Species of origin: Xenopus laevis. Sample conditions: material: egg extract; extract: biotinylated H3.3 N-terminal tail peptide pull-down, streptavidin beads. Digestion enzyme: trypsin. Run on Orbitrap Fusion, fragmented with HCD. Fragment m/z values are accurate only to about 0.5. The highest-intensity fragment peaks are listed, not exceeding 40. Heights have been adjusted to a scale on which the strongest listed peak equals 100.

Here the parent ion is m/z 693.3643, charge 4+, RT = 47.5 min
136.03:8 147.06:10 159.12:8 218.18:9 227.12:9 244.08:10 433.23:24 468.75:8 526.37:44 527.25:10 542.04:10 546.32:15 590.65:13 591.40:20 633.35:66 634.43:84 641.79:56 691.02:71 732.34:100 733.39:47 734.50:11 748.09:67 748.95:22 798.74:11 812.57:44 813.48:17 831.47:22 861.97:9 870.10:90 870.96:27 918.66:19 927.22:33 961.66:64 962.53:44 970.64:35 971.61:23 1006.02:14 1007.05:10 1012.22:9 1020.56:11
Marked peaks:
y1	147.06
y2	218.18
y4	433.23
y5	546.32
y6	633.35
y7	732.34
y8	831.47
b2	244.08
b8++	468.75
b9++	526.37
b11++	634.43
b12++	691.02
b13++	748.09
b14++	812.57
b14+++	542.04
b15++	870.10
b16++	927.22
b17++	970.64
b2-NH3	227.12
b17-H2O++	961.66
y7 isotope	733.39
Peptide call: SRPNRLIVDESINEDNSVVSLSQAK
Confidence: 0.99
Next best: none close
Mods: none
Precursor neutral mass: 2769.428 Da
Order taken from the database: S1-R2, P3-V8, E10-S11, S22-Q23